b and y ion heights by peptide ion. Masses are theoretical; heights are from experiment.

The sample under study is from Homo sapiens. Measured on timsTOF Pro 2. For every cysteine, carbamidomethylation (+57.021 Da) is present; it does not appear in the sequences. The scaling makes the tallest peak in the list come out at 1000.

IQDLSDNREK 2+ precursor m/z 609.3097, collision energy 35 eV
357.18 / 1000 (b3+)
546.30 / 719 (y4+)
661.33 / 469 (y5+)
748.36 / 312 (y6+)
976.47 / 1000 (y8+)

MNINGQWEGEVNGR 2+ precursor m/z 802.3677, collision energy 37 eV
246.09 / 554 (b2+)
346.18 / 604 (y3+)
359.17 / 331 (b3+)
445.25 / 529 (y4+)
473.22 / 537 (b4+)
530.24 / 364 (b5+)
574.29 / 488 (y5+)
631.32 / 1000 (y6+)
658.30 / 322 (b6+)
760.36 / 446 (y7+)
844.38 / 421 (b7+)
946.44 / 521 (y8+)
973.42 / 595 (b8+)
1074.50 / 545 (y9+)
1131.52 / 446 (y10+)
1245.56 / 198 (y11+)
1258.55 / 190 (b11+)

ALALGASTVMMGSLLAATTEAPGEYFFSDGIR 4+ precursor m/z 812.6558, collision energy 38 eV
256.17 / 1000 (b3+)
345.22 / 460 (y3+)
497.31 / 713 (b6+)
547.28 / 816 (y5+)
644.30 / 747 (y11++)
685.39 / 299 (b8+)
694.35 / 609 (y6+)
784.46 / 586 (b9+)
841.42 / 621 (y7+)
915.50 / 138 (b10+)
1004.48 / 805 (y8+)
1103.56 / 690 (b12+)
1133.53 / 241 (y9+)
1287.60 / 322 (y11+)
1358.64 / 529 (y12+)

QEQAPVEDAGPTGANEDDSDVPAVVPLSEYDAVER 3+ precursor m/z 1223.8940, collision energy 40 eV
403.23 / 538 (y3+)
457.20 / 721 (b4+)
589.79 / 709 (y10++)
639.32 / 742 (y11++)
653.33 / 666 (b6+)
752.36 / 527 (y6+)
772.90 / 742 (y14++)
782.37 / 419 (b7+)
968.43 / 97 (y8+)
1025.45 / 570 (b10+)
1103.01 / 97 (y20++)
1160.03 / 333 (y21++)
1178.57 / 796 (y10+)
1223.55 / 764 (b12+)
1274.59 / 634 (y24++)
1277.64 / 473 (y11+)
1323.11 / 527 (y25++)
1376.71 / 1000 (y12+)
1447.74 / 495 (y13+)
1544.80 / 709 (y14+)

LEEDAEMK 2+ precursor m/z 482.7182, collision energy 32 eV
243.13 / 210 (b2+)
278.15 / 766 (y2+)
407.20 / 512 (y3+)
478.23 / 1000 (y4+)
487.20 / 200 (b4+)
593.26 / 181 (y5+)
687.28 / 224 (b6+)
722.30 / 839 (y6+)
818.32 / 215 (b7+)
851.35 / 678 (y7+)

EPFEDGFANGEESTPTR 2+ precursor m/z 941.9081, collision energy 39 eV
373.22 / 1000 (y3+)
561.30 / 938 (y5+)
675.26 / 275 (b6+)
690.34 / 675 (y6+)
822.33 / 450 (b7+)
876.41 / 438 (y8+)
990.45 / 112 (y9+)
1061.49 / 525 (y10+)
1208.55 / 538 (y11+)
1265.58 / 650 (y12+)

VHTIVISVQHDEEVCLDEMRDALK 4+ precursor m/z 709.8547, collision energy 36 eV
331.23 / 480 (y3+)
431.73 / 1000 (y7++)
451.27 / 710 (b4+)
550.33 / 950 (b5+)
602.36 / 270 (y5+)
625.80 / 740 (y10++)
733.40 / 230 (y6+)
930.42 / 660 (y15++)
994.45 / 730 (y16++)
1090.56 / 460 (y9+)
1144.04 / 730 (y19++)
1193.57 / 830 (y20++)
1478.70 / 390 (y12+)

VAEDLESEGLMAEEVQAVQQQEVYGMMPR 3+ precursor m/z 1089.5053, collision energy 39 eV
272.17 / 483 (y2+)
300.16 / 956 (b3+)
403.21 / 143 (y3+)
415.18 / 450 (b4+)
528.27 / 549 (b5+)
534.25 / 319 (y4+)
591.27 / 956 (y5+)
619.79 / 989 (y10++)
657.31 / 626 (b6+)
683.82 / 692 (y11++)
744.34 / 539 (b7+)
754.34 / 714 (y6+)
768.87 / 1000 (y13++)
853.41 / 99 (y7+)
873.38 / 725 (b8+)
982.45 / 571 (y8+)
1043.49 / 505 (b10+)
1112.51 / 758 (y19++)
1174.53 / 363 (b11+)
1238.57 / 505 (y10+)
1245.57 / 450 (b12+)
1305.60 / 561 (y23++)
1366.62 / 297 (y11+)
1503.65 / 593 (b14+)

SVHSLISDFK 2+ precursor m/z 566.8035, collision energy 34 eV
294.18 / 257 (y2+)
324.17 / 57 (b3+)
411.20 / 1000 (b4+)
496.24 / 269 (y4+)
609.32 / 474 (y5+)
637.37 / 251 (b6+)
722.41 / 691 (y6+)
809.44 / 234 (y7+)
839.43 / 240 (b8+)
946.50 / 286 (y8+)
986.49 / 143 (b9+)

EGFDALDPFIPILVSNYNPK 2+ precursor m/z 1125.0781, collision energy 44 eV
358.21 / 496 (y3+)
520.20 / 584 (b5+)
633.29 / 80 (b6+)
635.31 / 344 (y5+)
722.35 / 720 (y6+)
748.31 / 1000 (b7+)
821.42 / 328 (y7+)
934.50 / 224 (y8+)
992.44 / 232 (b9+)
1105.52 / 472 (b10+)
1144.64 / 448 (y10+)
1257.72 / 320 (y11+)
1501.84 / 176 (y13+)
1616.87 / 336 (y14+)

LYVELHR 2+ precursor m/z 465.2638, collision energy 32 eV
312.18 / 38 (y2+)
376.22 / 221 (b3+)
425.26 / 225 (y3+)
554.30 / 695 (y4+)
653.37 / 1000 (y5+)
816.44 / 370 (y6+)

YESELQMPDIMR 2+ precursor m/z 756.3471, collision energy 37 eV
293.11 / 311 (b2+)
380.15 / 386 (b3+)
419.24 / 68 (y3+)
509.19 / 311 (b4+)
534.27 / 197 (y4+)
622.27 / 182 (b5+)
631.32 / 712 (y5+)
750.33 / 447 (b6+)
762.36 / 1000 (y6+)
890.42 / 886 (y7+)
1003.51 / 674 (y8+)
1132.55 / 341 (y9+)
1219.58 / 424 (y10+)